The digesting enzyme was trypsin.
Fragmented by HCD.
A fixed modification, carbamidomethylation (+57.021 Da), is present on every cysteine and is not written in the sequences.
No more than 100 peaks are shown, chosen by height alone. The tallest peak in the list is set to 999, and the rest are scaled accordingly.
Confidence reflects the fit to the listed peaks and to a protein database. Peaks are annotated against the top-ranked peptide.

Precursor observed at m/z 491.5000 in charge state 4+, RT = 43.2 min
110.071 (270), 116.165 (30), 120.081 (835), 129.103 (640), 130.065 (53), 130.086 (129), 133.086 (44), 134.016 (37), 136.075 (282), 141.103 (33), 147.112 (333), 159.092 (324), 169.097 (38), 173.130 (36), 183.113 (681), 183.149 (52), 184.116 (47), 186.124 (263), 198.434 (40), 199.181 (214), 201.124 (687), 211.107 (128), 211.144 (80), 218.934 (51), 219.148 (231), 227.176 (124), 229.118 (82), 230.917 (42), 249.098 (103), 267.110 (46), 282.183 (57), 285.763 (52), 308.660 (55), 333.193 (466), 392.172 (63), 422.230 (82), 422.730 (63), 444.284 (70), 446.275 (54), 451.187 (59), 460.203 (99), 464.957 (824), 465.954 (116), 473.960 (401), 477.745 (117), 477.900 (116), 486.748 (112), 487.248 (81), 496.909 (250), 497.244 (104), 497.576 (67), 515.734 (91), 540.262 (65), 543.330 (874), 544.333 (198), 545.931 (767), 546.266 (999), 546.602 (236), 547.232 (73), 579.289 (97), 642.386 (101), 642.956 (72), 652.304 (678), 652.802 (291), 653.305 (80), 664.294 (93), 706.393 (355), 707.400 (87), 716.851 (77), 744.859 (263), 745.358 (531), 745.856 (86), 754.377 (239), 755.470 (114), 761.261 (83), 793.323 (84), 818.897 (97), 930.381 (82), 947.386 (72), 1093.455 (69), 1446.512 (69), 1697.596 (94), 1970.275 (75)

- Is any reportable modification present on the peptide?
  No.

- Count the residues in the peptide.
  Length: 16 residues.

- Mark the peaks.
  147.112 (y1 +K); 333.193 (y2 +W); 446.275 (y3 +L); 543.330 (y4 +P); 706.393 (y5 +Y); 422.230 (y6²⁺ +H); 486.748 (y7²⁺ +E); 652.304 (y10²⁺ +SED); 477.900 (y11³⁺ +K); 744.859 (y12²⁺ +G); 496.909 (y12³⁺); 545.931 (y13³⁺ +F); 229.118 (b2 +EV); 129.103 (y1-H2O); 130.086 (y1-NH3); 477.745 (y7-H2O²⁺); 211.107 (b2-H2O); 201.124 (a2); 183.149 (int PL-CO); 186.124 (int GK); 211.144 (int PL); 249.098 (int EH-H2O); 267.110 (int EH); 460.203 (int KSED); 110.071 (immonium H); 120.081 (immonium F); 136.075 (immonium Y); 159.092 (immonium W); 422.730 (y6²⁺+i); 487.248 (y7²⁺+i); 497.244 (y12³⁺+i); 497.576 (y12³⁺+2i); 544.333 (y4+i); 546.266 (y13³⁺+i); 546.602 (y13³⁺+2i); 652.802 (y10²⁺+i); 653.305 (y10²⁺+2i); 707.400 (y5+i)

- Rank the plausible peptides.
  EVVFGKSEDEHYPLWK
Match confidence: 90%
Other contenders: none close